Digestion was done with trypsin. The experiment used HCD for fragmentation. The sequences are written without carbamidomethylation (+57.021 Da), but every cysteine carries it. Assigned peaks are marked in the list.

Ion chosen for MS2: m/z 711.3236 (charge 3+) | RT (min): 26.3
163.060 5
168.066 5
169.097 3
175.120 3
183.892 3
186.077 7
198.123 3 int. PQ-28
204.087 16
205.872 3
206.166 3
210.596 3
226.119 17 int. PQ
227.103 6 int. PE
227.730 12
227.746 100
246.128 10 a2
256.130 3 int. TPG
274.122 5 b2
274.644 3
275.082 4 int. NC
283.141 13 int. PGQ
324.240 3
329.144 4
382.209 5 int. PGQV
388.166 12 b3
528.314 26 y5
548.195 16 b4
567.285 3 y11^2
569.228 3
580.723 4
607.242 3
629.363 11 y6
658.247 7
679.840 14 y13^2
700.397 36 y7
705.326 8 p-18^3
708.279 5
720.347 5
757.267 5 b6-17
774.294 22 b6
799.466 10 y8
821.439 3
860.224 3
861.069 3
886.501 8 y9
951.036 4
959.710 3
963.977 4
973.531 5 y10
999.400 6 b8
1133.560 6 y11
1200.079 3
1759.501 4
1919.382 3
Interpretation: CLNCPEPQCSSVATPGQVK
Est. probability: 99%
Competing matches: none
Modifications: only the fixed ones | Molecular formula: C86H142N26O31S3 | Calculated mass: 2130.9496 Da | Error: -0.3 ppm | Backbone bonds with an ion: 11 of 18 | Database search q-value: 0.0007 | Residues whose order the peaks leave open: C1-L2, P5-E6, P7-Q8, P15-K19